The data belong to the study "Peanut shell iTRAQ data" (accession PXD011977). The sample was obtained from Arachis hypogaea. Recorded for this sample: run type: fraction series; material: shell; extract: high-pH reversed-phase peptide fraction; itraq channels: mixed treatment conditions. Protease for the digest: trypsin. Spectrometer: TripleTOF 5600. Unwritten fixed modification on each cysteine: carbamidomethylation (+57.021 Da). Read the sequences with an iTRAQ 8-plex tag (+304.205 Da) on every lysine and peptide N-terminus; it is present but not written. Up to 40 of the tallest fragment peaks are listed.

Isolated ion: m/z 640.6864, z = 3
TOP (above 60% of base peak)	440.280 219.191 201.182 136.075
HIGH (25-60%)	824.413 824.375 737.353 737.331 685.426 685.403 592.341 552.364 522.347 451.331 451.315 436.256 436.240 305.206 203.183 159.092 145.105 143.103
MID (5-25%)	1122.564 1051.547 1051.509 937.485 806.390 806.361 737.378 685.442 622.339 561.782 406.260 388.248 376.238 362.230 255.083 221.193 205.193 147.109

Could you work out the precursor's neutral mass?
From (m/z − 1.00728) × 3 we get 1919.037 Da.

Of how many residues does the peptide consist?
The peptide has 11 residues.

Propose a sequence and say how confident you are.
MWDSLNAIYAK 99%

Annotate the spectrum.
136.075 immonium Y
159.092 immonium W
436.256 b1
451.315 y1
522.347 y2
622.339 b2
685.426 y3
737.353 b3
806.390 b4-H2O
937.485 b5
1051.509 b6
1122.564 b7